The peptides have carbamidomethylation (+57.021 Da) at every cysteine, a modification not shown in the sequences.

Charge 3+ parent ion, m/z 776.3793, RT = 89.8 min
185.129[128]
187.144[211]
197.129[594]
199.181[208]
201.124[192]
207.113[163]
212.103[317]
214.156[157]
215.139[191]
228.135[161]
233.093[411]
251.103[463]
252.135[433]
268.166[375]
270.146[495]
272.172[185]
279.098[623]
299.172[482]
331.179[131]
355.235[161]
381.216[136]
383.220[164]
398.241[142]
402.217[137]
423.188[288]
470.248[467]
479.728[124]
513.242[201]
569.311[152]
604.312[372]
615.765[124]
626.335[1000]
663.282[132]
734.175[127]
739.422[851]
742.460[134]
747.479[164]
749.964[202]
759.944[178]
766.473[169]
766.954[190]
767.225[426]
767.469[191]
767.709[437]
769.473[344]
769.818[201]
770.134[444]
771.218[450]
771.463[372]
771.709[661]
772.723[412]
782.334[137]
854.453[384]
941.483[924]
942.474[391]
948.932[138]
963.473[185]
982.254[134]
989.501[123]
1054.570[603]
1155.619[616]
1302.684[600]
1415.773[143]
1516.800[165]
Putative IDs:
1) YDYSNPATLFTLSDIGVSAHR (near certain, 99%)
Mods: none; Molecular formula: C104H155N27O34; Monoisotopic mass: 2326.1230 Da; Error: -3.0 ppm; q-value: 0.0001; Residues the ladder does not order: Y1-D2, Y3-A7, A19-R21
Assignments: {"383.220": "y3", "470.248": "y4", "569.311": "y5", "626.335": "y6", "739.422": "y7", "854.453": "y8", "941.483": "y9", "1054.570": "y10", "1155.619": "y11", "1302.684": "y12", "1415.773": "y13", "1516.800": "y14", "279.098": "b2", "251.103": "a2", "252.135": "int(PAT-H2O)", "270.146": "int(PAT)"}

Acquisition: Urea denaturation, TCEP reduction, chloroacetamide alkylation, LysC and trypsin digestion, C18 stage-tip desalting; nanoLC (C18, 120 min gradient) on Q Exactive, DDA, HCD. Experimental condition: organism: Escherichia coli prey with Bdellovibrio bacteriovorus predator; strain: B. bacteriovorus HD100 Δbd0875 on E. coli S17-1; material: empty bdelloplasts enriched by Percoll gradient; genotype: predator deletion of bd0875 (MIDAS adhesin). Proteolysis was carried out with trypsin. The instrument in this experiment was Q Exactive; ions were fragmented by HCD.